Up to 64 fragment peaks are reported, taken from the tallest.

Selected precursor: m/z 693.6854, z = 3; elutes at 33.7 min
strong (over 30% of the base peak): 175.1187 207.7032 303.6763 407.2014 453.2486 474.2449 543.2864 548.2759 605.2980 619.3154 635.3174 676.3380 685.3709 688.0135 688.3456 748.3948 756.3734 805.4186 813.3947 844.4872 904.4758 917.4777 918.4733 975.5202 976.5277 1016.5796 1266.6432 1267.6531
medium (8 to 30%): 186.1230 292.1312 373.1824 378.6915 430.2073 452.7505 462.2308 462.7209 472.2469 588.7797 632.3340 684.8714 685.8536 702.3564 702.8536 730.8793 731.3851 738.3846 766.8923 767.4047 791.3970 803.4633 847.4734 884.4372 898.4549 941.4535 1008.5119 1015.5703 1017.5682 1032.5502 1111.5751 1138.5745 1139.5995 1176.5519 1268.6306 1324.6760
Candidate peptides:
1. RTDVYLIGGYQH[Carbamidomethyl]ASGTQR 50%
Measured neutral mass: 2078.034 Da
Annotated peaks:
175.1187	y1
373.1824	b3
407.2014	y7^2
462.2308	y8-H2O^2
462.7209	y8-NH3^2
472.2469	b4
548.2759	y5
619.3154	y6
635.3174	b5
688.0135	precursor-NH3^3
688.3456	precursor-NH3^3 13C
730.8793	b12^2
731.3851	b12^2 13C
748.3948	b6
813.3947	y7
941.4535	y8
975.5202	b9
976.5277	b9 13C
1138.5745	b10
1266.6432	b11
1267.6531	b11 13C

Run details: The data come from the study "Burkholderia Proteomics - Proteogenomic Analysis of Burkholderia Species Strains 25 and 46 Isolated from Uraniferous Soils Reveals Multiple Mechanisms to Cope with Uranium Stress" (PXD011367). The material is from Burkholderia sp. H5.7(2011). Digestion was done with trypsin. The data come from Q Exactive.